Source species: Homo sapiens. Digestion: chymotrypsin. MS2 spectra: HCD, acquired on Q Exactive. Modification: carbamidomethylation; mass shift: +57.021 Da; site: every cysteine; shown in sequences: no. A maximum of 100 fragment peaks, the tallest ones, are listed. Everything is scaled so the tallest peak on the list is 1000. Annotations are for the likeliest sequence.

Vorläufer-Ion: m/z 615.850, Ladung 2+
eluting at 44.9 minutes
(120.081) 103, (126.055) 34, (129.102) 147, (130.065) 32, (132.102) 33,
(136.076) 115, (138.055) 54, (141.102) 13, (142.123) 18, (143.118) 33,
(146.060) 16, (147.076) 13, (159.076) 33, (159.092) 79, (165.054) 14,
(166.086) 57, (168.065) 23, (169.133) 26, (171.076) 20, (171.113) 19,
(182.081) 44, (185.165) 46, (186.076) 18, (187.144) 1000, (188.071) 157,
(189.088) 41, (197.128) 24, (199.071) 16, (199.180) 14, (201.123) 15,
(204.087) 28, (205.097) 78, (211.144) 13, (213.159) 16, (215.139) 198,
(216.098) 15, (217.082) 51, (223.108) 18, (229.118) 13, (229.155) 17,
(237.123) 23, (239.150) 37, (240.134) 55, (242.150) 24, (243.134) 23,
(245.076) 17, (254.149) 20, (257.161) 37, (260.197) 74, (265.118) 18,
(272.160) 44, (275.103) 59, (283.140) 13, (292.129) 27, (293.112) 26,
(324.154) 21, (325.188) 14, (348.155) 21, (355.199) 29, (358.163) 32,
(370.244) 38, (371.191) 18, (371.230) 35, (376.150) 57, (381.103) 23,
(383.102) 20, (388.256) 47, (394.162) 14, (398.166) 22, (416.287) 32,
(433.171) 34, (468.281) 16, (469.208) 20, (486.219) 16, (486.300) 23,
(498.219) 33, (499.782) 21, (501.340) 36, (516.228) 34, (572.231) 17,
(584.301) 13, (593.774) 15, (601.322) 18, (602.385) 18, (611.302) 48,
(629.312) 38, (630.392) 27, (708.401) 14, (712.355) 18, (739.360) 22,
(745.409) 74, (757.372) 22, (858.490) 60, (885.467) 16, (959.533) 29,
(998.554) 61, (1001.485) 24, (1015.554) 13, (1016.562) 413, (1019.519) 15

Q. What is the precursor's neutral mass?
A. Multiplying (m/z − 1.00728) by 2 gives a neutral mass of 1229.685 Da.

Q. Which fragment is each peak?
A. [(187.144, "a2"), (1016.562, "y9"), (215.139, "b2"), (260.197, "y2"), (745.409, "y6"), (998.554, "y9-H2O"), (858.490, "y7"), (217.082, "internal DE-CO"), (388.256, "y3"), (272.160, "b3"), (370.244, "y3-H2O"), (257.161, "internal QK"), (501.340, "y4"), (371.230, "y3-NH3"), (143.118, "internal IG-CO"), (132.102, "y1"), (159.076, "internal GT"), (358.163, "internal IDE"), (355.199, "b4-H2O"), (959.533, "y8"), (197.128, "b2-H2O"), (242.150, "internal IQ"), (243.134, "internal EI"), (499.782, "y9-H2O²⁺"), (254.149, "b3-H2O"), (171.113, "internal IG"), (712.355, "b7-H2O"), (601.322, "b6"), (371.191, "internal EIQ"), (245.076, "internal DE"), (486.219, "internal DEIQ"), (468.281, "b5-H2O"), (201.123, "internal ID-CO"), (229.118, "internal ID")]

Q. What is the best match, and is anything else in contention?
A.
#1 TIGTIDEIQKL | 99%

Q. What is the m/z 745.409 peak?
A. The ion y6 accounts for m/z 745.409: the last 6 residues (DEIQKL), charge 1+.

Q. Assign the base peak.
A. The ion a2 accounts for m/z 187.144: the first 2 residues (TI), charge 1+, minus CO.